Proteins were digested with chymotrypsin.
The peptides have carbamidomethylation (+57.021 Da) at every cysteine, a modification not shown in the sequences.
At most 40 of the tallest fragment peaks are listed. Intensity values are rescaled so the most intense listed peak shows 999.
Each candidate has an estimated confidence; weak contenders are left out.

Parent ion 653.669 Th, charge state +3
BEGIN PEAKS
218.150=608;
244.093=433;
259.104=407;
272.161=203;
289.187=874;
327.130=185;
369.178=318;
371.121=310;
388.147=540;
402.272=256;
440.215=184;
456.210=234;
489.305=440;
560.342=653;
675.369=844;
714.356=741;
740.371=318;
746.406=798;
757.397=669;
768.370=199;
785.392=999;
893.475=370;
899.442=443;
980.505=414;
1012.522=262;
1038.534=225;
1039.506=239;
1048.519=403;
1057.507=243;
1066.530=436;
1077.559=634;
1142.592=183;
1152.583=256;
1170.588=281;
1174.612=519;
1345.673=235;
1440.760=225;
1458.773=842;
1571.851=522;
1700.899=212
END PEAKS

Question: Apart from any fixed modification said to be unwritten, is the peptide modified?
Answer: Nope.

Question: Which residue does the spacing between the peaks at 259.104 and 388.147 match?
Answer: The interval measures 129.043 and matches glutamate (E), residue mass 129.043.

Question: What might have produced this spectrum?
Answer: SGNEIGRAPPSFADASIAAK (99%)

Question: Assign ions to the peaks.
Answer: 218.150: y2, 244.093: internal-NE, 259.104: b3, 272.161: y3-NH3, 289.187: y3, 371.121: b4-NH3, 388.147: b4, 402.272: y4, 489.305: y5, 560.342: y6, 675.369: y7, 714.356: b7, 746.406: y8, 757.397: a8, 768.370: b8-NH3, 785.392: b8, 893.475: y9, 980.505: y10, 1038.534: a11, 1048.519: b11-H2O, 1066.530: b11, 1077.559: y11, 1174.612: y12, 1440.760: y15-H2O, 1458.773: y15, 1571.851: y16, 1700.899: y17

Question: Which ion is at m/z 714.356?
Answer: Identity of m/z 714.356: b7 - the first 7 residues (SGNEIGR), charge 1+.